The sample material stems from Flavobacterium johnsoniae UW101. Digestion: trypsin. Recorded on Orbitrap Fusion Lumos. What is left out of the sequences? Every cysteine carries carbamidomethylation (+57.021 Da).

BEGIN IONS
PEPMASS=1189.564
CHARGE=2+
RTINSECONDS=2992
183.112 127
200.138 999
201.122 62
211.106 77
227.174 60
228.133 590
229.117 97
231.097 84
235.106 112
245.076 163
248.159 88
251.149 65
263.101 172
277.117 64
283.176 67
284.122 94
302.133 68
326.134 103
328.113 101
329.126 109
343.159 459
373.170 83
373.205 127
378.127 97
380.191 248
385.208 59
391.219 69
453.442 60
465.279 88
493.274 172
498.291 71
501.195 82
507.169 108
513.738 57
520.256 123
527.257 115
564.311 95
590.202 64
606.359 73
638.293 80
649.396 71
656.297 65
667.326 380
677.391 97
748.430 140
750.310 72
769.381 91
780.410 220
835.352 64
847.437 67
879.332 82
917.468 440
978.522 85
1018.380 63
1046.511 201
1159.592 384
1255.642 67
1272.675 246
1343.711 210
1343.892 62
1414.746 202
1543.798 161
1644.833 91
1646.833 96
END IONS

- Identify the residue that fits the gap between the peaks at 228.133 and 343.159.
  The separation is 115.026, consistent with aspartate (D) at residue mass 115.027.

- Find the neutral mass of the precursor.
  Subtract 1.00728 from the m/z and multiply the result by 2: 2377.113 Da.

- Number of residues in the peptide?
  It contains 20 residues.

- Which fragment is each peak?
  a2 (200.138), b2 (228.133), b3 (343.159), y7 (917.468), y9 (1159.592), y5 (667.326), LEH internal (380.191), y10 (1272.675), y6 (780.410), y11 (1343.711), y12 (1414.746), y8 (1046.511), ILEH internal (493.274), DF internal (263.101), DE internal (245.076), y13 (1543.798), y3-H2O (373.205), y4 (520.256), EHIF internal (527.257), DF-CO internal (235.106), DFDE internal (507.169), b3-NH3 (326.134), ID internal (229.117), DFD internal (378.127), TEA-H2O internal (284.122), y14 (1644.833), y2 (248.159), ET internal (231.097), TEAA internal (373.170), b2-NH3 (211.106), y3 (391.219), TEA internal (302.133), y10-NH3 (1255.642), HI internal (251.149), FE internal (277.117), ID-CO internal (201.122), IL internal (227.174), EAAI internal (385.208)

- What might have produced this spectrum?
  NIDFDETEAAILEHIFEE(me)TK [very likely, 90%]

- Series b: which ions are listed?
  b2 and b3.

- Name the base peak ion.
  mz=200.138; ion=a2; description=the first 2 residues (NI), charge 1+, minus CO

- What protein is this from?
  Nucleoside-diphosphate-sugar pyrophosphorylase/translation initiation factor 2B gamma/epsilon subunits-like protein (Fjoh_0108, A5FNS9), residues 367 to 386.

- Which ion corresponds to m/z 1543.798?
  At m/z 1543.798 the ion is y13, which denotes the last 13 residues (EAAILEHIFEETK), charge 1+.